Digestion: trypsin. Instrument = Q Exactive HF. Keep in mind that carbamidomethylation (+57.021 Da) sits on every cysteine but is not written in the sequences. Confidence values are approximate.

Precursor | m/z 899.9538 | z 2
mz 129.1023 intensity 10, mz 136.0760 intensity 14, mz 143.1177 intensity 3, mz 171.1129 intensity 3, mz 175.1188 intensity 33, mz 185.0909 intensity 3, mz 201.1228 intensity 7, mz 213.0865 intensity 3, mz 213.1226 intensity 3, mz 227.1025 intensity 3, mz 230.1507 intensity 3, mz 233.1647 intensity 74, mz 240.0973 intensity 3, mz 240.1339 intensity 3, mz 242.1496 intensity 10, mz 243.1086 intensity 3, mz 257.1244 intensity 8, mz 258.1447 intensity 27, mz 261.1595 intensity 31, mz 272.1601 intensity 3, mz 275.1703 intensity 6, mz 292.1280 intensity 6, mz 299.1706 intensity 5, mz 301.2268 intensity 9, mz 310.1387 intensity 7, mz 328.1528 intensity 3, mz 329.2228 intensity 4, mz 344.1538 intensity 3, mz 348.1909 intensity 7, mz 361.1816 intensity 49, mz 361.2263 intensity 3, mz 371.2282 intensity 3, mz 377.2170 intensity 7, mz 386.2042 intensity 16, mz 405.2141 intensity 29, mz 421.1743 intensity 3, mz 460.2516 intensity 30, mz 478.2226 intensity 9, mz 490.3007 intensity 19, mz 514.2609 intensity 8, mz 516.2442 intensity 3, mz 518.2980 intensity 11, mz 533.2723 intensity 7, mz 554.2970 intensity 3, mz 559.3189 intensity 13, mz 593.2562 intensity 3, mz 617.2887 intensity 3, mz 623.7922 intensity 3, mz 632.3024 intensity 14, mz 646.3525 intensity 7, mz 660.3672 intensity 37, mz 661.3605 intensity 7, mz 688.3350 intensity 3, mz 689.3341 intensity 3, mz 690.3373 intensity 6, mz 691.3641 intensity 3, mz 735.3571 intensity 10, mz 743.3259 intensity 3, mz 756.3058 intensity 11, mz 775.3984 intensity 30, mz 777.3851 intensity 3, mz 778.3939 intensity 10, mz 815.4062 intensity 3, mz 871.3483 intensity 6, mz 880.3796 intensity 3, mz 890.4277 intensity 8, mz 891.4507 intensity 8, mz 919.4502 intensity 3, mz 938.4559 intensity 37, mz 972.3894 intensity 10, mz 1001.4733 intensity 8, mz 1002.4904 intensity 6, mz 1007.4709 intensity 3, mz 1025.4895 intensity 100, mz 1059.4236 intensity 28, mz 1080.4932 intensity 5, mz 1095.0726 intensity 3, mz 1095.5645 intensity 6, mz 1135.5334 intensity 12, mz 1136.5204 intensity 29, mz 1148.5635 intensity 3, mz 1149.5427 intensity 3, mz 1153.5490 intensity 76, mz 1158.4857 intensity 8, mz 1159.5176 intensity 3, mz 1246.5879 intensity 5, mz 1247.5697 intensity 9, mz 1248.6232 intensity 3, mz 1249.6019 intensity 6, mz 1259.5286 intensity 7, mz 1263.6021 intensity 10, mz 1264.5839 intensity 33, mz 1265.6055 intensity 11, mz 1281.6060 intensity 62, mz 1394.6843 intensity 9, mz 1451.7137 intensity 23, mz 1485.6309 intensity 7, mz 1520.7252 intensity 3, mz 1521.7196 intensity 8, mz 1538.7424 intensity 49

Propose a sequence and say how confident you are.
  FISSIQQGYDTVVGER	99%

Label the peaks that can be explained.
ion	m/z
y1	175.1188
y3	361.1816
y4	460.2516
y5	559.3189
y6	660.3672
y7	775.3984
y8	938.4559
y13	1451.7137
y14	1538.7424
b2	261.1595
b3	348.1909
y3-NH3	344.1538
y14-H2O	1520.7252
y14-NH3	1521.7196
a2	233.1647
immonium Y	136.0760

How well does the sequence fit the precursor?
The calculated m/z comes out at 899.9521, for an error of +1.8 ppm.